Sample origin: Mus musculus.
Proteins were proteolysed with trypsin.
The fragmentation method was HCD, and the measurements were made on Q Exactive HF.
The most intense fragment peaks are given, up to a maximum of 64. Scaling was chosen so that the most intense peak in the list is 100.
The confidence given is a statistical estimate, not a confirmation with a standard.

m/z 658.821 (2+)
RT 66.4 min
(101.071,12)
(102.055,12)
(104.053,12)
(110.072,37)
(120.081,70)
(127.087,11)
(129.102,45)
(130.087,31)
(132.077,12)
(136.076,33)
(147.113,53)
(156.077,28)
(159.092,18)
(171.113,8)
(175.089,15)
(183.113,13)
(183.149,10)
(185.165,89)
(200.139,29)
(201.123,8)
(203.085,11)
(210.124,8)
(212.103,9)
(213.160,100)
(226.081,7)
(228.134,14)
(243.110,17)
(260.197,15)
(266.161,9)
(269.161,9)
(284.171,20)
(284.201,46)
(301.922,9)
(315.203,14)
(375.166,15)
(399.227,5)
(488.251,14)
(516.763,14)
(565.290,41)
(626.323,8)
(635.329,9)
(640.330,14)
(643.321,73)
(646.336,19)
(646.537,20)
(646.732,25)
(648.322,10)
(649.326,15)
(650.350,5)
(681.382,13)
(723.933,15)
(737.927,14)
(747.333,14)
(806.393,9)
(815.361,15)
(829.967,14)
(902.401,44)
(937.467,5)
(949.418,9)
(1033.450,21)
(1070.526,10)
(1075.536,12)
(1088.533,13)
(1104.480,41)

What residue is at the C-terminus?
Histidine (H)

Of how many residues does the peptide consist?
Number of residues: 12.

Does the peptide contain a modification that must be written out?
No, none.

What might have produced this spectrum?
VLAMSGDPNYLH 99%

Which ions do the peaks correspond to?
156.077 [y_1], 269.161 [y_2], 643.321 [y_5], 902.401 [y_8], 1033.450 [y_9], 1104.480 [y_10], 213.160 [b_2], 185.165 [a_2], 375.166 [int PNY], 488.251 [int PNYL], 104.053 [M immonium], 110.072 [H immonium], 136.076 [Y immonium]

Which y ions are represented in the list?
y1, y2, y5, y8, y9 and y10.

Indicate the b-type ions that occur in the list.
b2.

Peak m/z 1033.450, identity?
Assignment for m/z 1033.450: y_9, i.e. the last 9 residues (MSGDPNYLH), charge 1+.

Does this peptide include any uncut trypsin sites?
There are none.